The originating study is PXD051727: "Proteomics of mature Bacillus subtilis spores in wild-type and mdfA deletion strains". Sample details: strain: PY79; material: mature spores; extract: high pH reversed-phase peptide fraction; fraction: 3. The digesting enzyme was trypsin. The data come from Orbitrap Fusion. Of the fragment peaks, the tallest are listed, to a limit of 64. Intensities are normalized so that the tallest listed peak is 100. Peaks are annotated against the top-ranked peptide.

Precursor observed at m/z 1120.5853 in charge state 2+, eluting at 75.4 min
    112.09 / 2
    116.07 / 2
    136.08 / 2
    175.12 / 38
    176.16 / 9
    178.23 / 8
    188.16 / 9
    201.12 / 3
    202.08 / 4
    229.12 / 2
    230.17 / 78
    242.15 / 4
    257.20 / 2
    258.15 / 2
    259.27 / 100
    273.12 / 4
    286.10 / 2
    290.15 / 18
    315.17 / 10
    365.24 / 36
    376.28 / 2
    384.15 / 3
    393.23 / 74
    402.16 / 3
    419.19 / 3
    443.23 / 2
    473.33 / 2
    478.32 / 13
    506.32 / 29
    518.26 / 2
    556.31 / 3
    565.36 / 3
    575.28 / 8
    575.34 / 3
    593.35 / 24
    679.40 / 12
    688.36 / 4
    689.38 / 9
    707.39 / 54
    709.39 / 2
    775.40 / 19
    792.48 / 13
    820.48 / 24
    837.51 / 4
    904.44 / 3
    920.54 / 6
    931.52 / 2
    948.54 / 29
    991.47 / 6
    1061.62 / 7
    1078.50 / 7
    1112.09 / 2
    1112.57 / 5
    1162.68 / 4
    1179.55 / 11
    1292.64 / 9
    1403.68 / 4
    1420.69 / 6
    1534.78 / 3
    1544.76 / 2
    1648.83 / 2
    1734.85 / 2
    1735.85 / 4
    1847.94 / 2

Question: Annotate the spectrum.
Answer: R-NH3 immonium 112.09; Y immonium 136.08; y1 175.12; int(IS) 201.12; int(SN) 202.08; int(VE) 229.12; tag ion 230.17; int(IQ) 242.15; int(SLG) 258.15; y2-NH3 273.12; y2 290.15; int(ISN) 315.17; a1 365.24; b1 393.23; y3-NH3 402.16; y3 419.19; int(SNIQ) 443.23; a2 478.32; b2 506.32; y4 518.26; a3 565.36; y5 575.28; b3-H2O 575.34; b3 593.35; a4 679.40; y6 688.36; b4-H2O 689.38; b4 707.39; y7 775.40; a5 792.48; b5 820.48; y8 904.44; a6 920.54; b6-NH3 931.52; b6 948.54; y9 991.47; b7 1061.62; y10 1078.50; b8 1162.68; y11 1179.55; y12 1292.64; y13 1420.69; y16 1734.85; y16 isotope 1735.85; y17 1847.94

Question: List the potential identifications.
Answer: [TMT6plex]-YISNIQITSSESLGVEDR (secure)

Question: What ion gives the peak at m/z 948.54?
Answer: The peak at m/z 948.54 belongs to b6, i.e. the first 6 residues (YISNIQ), charge 1+.

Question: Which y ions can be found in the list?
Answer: y1, y2, y3, y4, y5, y6, y7, y8, y9, y10, y11, y12, y13, y16 and y17.

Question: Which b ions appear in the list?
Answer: b1, b2, b3, b4, b5, b6, b7 and b8.

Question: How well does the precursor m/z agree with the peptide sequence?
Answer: Calculated m/z 1120.5840 implies an error of +1.1 ppm.